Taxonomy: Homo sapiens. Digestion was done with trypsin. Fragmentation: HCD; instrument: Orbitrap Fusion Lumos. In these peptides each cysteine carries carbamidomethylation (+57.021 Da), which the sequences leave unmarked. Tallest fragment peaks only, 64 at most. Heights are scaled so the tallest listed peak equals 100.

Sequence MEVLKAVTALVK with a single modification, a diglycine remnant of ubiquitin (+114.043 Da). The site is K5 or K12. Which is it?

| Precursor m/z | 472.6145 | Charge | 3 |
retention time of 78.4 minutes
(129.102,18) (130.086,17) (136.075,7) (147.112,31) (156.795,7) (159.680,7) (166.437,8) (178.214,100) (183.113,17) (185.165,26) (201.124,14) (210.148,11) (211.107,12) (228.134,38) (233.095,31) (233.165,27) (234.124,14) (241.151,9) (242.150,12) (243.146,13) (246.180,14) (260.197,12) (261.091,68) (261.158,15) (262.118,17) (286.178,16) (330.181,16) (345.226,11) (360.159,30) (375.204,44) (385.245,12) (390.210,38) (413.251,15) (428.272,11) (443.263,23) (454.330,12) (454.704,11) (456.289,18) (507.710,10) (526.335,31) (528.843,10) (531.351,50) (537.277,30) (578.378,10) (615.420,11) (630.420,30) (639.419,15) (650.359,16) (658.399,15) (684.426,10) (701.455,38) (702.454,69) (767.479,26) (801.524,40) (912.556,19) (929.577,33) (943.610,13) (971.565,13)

K5 accounts for y1 at 147.112, y5 at 531.351 and y7 at 701.455, which K12 cannot do. The modification is on K5: MEVLK[+114.0429]AVTALVK.

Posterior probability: 99%
Peak assignments: 147.112 = y1; 246.180 = y2; 531.351 = y5; 630.420 = y6; 701.455 = y7; 528.843 = y9(2+); 578.378 = y10(2+); 261.091 = b2; 360.159 = b3; 129.102 = y1-H2O; 130.086 = y1-NH3; 684.426 = y7-NH3; 233.095 = a2; 286.178 = int(TAL); 385.245 = int(VTAL); 413.251 = int(K[+114.0429]AV); 526.335 = int(VLK[+114.0429]A)